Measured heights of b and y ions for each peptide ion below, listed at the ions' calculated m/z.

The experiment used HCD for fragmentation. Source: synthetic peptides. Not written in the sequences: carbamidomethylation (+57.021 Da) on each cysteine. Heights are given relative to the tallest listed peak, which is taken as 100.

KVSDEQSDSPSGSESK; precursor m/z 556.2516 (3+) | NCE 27
peak 147.1128 / 2 = y1
peak 228.1707 / 7 = b2
peak 234.1448 / 12 = y2
peak 280.1397 / 2 = b5^2+
peak 315.2027 / 6 = b3
peak 344.1690 / 11 = b6^2+
peak 346.1665 / 97 = y7^2+
peak 387.6851 / 5 = b7^2+
peak 389.6825 / 20 = y8^2+
peak 430.2296 / 9 = b4
peak 445.1985 / 8 = b8^2+
peak 450.2195 / 3 = y4
peak 488.7145 / 25 = b9^2+
peak 507.2409 / 17 = y5
peak 537.2409 / 3 = b10^2+
peak 559.2722 / 20 = b5
peak 594.2729 / 36 = y6
peak 687.3308 / 27 = b6
peak 691.3257 / 100 = y7
peak 774.3629 / 10 = b7
peak 778.3577 / 29 = y8
peak 889.3898 / 27 = b8
peak 893.3847 / 14 = y9
peak 976.4218 / 31 = b9
peak 980.4167 / 12 = y10

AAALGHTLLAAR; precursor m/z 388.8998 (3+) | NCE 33
peak 143.0815 / 69 = b2
peak 175.1190 / 34 = y1
peak 214.1186 / 14 = b3
peak 246.1561 / 10 = y2
peak 317.1932 / 26 = y3
peak 384.2242 / 2 = b5
peak 391.2376 / 45 = y7^2+
peak 419.7483 / 46 = y8^2+
peak 430.2773 / 44 = y4
peak 476.2903 / 38 = y9^2+
peak 511.8089 / 43 = y10^2+
peak 543.3613 / 56 = y5
peak 547.3275 / 21 = y11^2+
peak 644.4090 / 100 = y6
peak 781.4679 / 11 = y7
peak 838.4894 / 37 = y8
peak 848.4988 / 1 = b9
peak 951.5734 / 3 = y9

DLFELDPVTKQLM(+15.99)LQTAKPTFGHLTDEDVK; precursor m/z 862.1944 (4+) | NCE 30
peak 147.1128 / 39 = y1
peak 229.1183 / 99 = b2
peak 246.1812 / 80 = y2
peak 376.1867 / 64 = b3
peak 490.2508 / 20 = y4
peak 505.2293 / 77 = b4
peak 618.3134 / 25 = b5
peak 679.8329 / 22 = y12^2+
peak 706.3254 / 23 = y6
peak 733.3403 / 12 = b6
peak 743.8804 / 14 = y13^2+
peak 779.3990 / 15 = y14^2+
peak 819.4094 / 23 = y7
peak 829.9229 / 24 = y15^2+
peak 830.4368 / 43 = b14^2+
peak 876.4561 / 14 = b23^3+
peak 894.4661 / 20 = b15^2+
peak 905.1458 / 100 = y24^3+
peak 943.4882 / 64 = y25^3+
peak 950.4942 / 28 = y17^2+
peak 981.1828 / 17 = y26^3+
peak 1013.4898 / 22 = y9
peak 1024.1970 / 20 = y27^3+
peak 1067.5322 / 32 = b28^3+
peak 1358.6587 / 44 = y12

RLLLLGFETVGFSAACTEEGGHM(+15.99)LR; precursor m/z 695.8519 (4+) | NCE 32
peak 175.1190 / 42 = y1
peak 288.2030 / 16 = y2
peak 333.7367 / 4 = b6^2+
peak 383.2765 / 9 = b3
peak 407.2709 / 7 = b7^2+
peak 435.2384 / 11 = y3
peak 471.7922 / 5 = b8^2+
peak 496.3606 / 32 = b4
peak 522.3160 / 21 = b9^2+
peak 523.2402 / 8 = y9^2+
peak 572.2973 / 13 = y4
peak 603.2555 / 24 = y10^2+
peak 609.4446 / 52 = b5
peak 638.7741 / 29 = y11^2+
peak 666.4661 / 88 = b6
peak 674.2927 / 28 = y12^2+
peak 686.3403 / 40 = y6
peak 717.8087 / 51 = y13^2+
peak 791.3428 / 26 = y14^2+
peak 813.5345 / 54 = b7
peak 815.3829 / 24 = y7
peak 819.8536 / 100 = y15^2+
peak 869.3878 / 15 = y16^2+
peak 919.9116 / 7 = y17^2+
peak 942.5771 / 50 = b8
peak 983.5088 / 4 = b18^2+
peak 1043.6248 / 38 = b9
peak 1199.7147 / 11 = b11
peak 1205.5038 / 27 = y10
peak 1276.5409 / 15 = y11
peak 1347.5780 / 6 = y12

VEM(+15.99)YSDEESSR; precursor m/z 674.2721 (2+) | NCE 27
peak 175.1190 / 4 = y1
peak 229.1183 / 48 = b2
peak 262.1510 / 7 = y2
peak 349.1830 / 19 = y3
peak 376.1537 / 45 = b3
peak 478.2256 / 17 = y4
peak 486.6989 / 5 = y8^2+
peak 539.2170 / 7 = b4
peak 560.2166 / 87 = y9^2+
peak 607.2682 / 22 = y5
peak 624.7379 / 21 = y10^2+
peak 626.2490 / 4 = b5
peak 722.2952 / 40 = y6
peak 741.2760 / 3 = b6
peak 809.3271 / 100 = y7
peak 870.3186 / 1 = b7
peak 972.3905 / 96 = y8
peak 999.3611 / 2 = b8
peak 1086.3932 / 1 = b9
peak 1119.4259 / 52 = y9
peak 1248.4685 / 5 = y10

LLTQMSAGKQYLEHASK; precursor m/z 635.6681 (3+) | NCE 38
peak 147.1128 / 90 = y1
peak 227.1754 / 42 = b2
peak 234.1448 / 42 = y2
peak 305.1819 / 35 = y3
peak 442.2408 / 40 = y4
peak 571.2834 / 32 = y5
peak 587.3221 / 100 = b5
peak 659.8411 / 7 = y12^2+
peak 684.3675 / 12 = y6
peak 725.3614 / 26 = y13^2+
peak 839.9145 / 9 = y15^2+
peak 847.4308 / 31 = y7
peak 975.4894 / 22 = y8
peak 1160.6058 / 12 = y10

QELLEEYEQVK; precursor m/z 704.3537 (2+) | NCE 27
peak 147.1128 / 17 = y1
peak 246.1812 / 14 = y2
peak 258.1085 / 41 = b2
peak 371.1925 / 32 = b3
peak 374.2398 / 13 = y3
peak 484.2766 / 7 = b4
peak 503.2824 / 15 = y4
peak 519.2611 / 5 = y8^2+
peak 575.8032 / 3 = y9^2+
peak 613.3192 / 2 = b5
peak 666.3457 / 35 = y5
peak 742.3618 / 2 = b6
peak 795.3883 / 57 = y6
peak 905.4251 / 3 = b7
peak 924.4309 / 100 = y7
peak 1034.4677 / 2 = b8
peak 1037.5150 / 54 = y8
peak 1150.5990 / 46 = y9
peak 1162.5262 / 2 = b9
peak 1261.5947 / 2 = b10
peak 1279.6416 / 5 = y10

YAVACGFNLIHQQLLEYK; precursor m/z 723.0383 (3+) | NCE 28
peak 147.1128 / 16 = y1
peak 235.1077 / 85 = b2
peak 310.1761 / 18 = y2
peak 334.1761 / 30 = b3
peak 405.2133 / 8 = b4
peak 439.2187 / 7 = y3
peak 529.7851 / 6 = y8^2+
peak 699.8906 / 6 = y11^2+
peak 773.4248 / 18 = y12^2+
peak 801.9355 / 36 = y13^2+
peak 881.9509 / 64 = y14^2+
peak 917.4694 / 100 = y15^2+
peak 921.5040 / 15 = y7
peak 967.0037 / 51 = y16^2+
peak 1002.5222 / 11 = y17^2+
peak 1058.5629 / 24 = y8
peak 1171.6470 / 7 = y9

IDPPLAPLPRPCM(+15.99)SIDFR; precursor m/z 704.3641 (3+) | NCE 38
peak 175.1190 / 16 = y1
peak 229.1183 / 7 = b2
peak 322.1874 / 100 = y2
peak 326.1711 / 1 = b3
peak 423.2238 / 2 = b4
peak 637.3304 / 1 = y5
peak 647.8052 / 5 = y10^2+
peak 704.3472 / 29 = y11^2+
peak 752.8736 / 19 = y12^2+
peak 781.3969 / 2 = b14^2+
peak 788.3922 / 11 = y13^2+
peak 844.9342 / 7 = y14^2+
peak 893.4606 / 12 = y15^2+
peak 941.9869 / 2 = y16^2+

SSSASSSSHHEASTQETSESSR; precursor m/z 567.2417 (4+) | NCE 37
peak 175.0713 / 35 = b2
peak 175.1190 / 14 = y1
peak 262.1510 / 8 = y2
peak 333.1405 / 7 = b4
peak 349.1830 / 48 = y3
peak 420.1725 / 6 = b5
peak 478.2256 / 50 = y4
peak 491.2063 / 9 = b15^3+
peak 565.2576 / 100 = y5
peak 578.2367 / 12 = b12^2+
peak 621.7527 / 9 = b13^2+
peak 666.3053 / 56 = y6
peak 736.3058 / 10 = b15^2+
peak 795.3479 / 29 = y7

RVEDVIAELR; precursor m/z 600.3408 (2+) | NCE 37
peak 175.1190 / 100 = y1
peak 256.1768 / 5 = b2
peak 288.2030 / 82 = y2
peak 356.7030 / 5 = b6^2+
peak 385.2194 / 18 = b3
peak 392.2216 / 5 = b7^2+
peak 417.2456 / 5 = y3
peak 488.2827 / 12 = y4
peak 500.2463 / 83 = b4
peak 599.3148 / 39 = b5
peak 601.3668 / 14 = y5
peak 700.4352 / 73 = y6
peak 712.3988 / 31 = b6
peak 783.4359 / 32 = b7
peak 815.4622 / 21 = y7
peak 912.4785 / 88 = b8
peak 944.5048 / 26 = y8
peak 1025.5626 / 13 = b9
peak 1043.5731 / 31 = y9

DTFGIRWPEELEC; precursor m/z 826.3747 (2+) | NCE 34
peak 179.0485 / 100 = y1
peak 217.0819 / 8 = b2
peak 308.0911 / 15 = y2
peak 364.1503 / 2 = b3
peak 421.1718 / 18 = b4
peak 421.1751 / 18 = y3
peak 438.7218 / 1 = b7^2+
peak 487.2481 / 1 = b8^2+
peak 534.2559 / 2 = b5
peak 550.2177 / 1 = y4
peak 551.7695 / 1 = b9^2+
peak 559.7504 / 1 = y8^2+
peak 616.2908 / 4 = b10^2+
peak 616.2924 / 4 = y9^2+
peak 672.8328 / 1 = b11^2+
peak 690.3569 / 25 = b6
peak 776.3131 / 5 = y6
peak 876.4363 / 11 = b7
peak 962.3924 / 3 = y7
peak 973.4890 / 1 = b8
peak 1102.5316 / 9 = b9
peak 1118.4935 / 9 = y8
peak 1231.5742 / 28 = b10
peak 1231.5776 / 28 = y9
peak 1288.5990 / 4 = y10
peak 1344.6583 / 7 = b11
peak 1435.6675 / 1 = y11
peak 1473.7009 / 5 = b12